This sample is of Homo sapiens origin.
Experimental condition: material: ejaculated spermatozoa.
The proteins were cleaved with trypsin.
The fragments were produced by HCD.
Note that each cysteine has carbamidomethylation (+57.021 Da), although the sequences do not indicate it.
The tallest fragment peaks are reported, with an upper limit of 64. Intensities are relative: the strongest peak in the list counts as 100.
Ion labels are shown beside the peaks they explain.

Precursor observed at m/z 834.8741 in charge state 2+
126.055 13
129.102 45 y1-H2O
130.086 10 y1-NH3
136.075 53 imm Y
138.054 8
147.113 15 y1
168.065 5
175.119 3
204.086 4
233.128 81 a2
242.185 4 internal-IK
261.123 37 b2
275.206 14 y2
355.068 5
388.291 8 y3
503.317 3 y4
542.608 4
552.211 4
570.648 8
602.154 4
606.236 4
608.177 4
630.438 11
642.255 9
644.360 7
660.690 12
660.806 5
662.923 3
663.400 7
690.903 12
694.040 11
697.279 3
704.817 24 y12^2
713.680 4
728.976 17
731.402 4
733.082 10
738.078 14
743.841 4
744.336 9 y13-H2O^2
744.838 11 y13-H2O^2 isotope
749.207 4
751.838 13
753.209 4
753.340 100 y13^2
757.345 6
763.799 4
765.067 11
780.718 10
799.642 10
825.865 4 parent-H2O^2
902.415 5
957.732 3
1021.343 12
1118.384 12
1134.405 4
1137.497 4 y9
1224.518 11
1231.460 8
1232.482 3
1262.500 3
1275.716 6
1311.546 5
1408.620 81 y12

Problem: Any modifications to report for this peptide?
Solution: No, none.

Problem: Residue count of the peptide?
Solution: Number of residues: 14.

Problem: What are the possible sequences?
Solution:
1) YPPSSSEECEDIKK (0.99)

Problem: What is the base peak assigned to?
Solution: Peak m/z 753.340 -> y13^2: the last 13 residues (PPSSSEECEDIKK), charge 2+.

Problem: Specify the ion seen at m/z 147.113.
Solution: m/z 147.113 is labelled y1, which refers to the last residue (K), charge 1+.

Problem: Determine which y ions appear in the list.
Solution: y1, y2, y3, y4, y9, y12 and y13.

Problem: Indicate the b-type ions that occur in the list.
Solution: b2.